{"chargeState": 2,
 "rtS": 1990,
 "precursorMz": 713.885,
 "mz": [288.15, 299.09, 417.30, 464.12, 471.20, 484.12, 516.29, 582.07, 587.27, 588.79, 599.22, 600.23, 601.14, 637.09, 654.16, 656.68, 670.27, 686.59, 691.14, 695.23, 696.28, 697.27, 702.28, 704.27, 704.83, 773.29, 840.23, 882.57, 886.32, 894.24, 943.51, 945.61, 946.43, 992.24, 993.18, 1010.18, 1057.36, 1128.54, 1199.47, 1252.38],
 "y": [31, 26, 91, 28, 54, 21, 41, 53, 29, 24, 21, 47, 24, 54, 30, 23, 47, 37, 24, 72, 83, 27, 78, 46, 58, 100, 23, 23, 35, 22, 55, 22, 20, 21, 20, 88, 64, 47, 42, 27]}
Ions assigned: y2 = 288.15 | y3 = 417.30 | y4 = 516.29 | y5 = 587.27 | y6 = 702.28 | y7 = 773.29 | y8 = 886.32 | y9 = 943.51 | y10 = 1057.36 | y11 = 1128.54 | y12 = 1199.47 | y12^2+ = 600.23 | y13^2+ = 656.68 | b3 = 299.09 | b5 = 484.12 | b7 = 654.16 | b9 = 840.23 | b13 = 1252.38 | b10-NH3 = 894.24 | b11-H2O = 992.24 | p-H2O^2+ = 704.83
Candidate: NLAANGLADAVELR, 0.99
Explained intensity: 54% | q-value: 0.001 | Source protein: Probable cobalt-precorrin-6B C(15)-methyltransferase (decarboxylating) (cbiT, Q9HPN4) | Protein's organism: Halobacterium salinarum | Order not shown by the fragments: none

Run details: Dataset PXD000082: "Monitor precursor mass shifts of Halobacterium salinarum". The study's record names Halobacterium salinarum and Homo sapiens. Sample details: strain: NRC-1; material: gas vesicle-depleted cell lysate; medium: complex Halobacterium medium with trace metals (CM+). Peptides were produced with trypsin as the protease. MS/MS on LTQ Orbitrap, fragmentation by CID. Expect fragment mass errors of up to 0.5 m/z.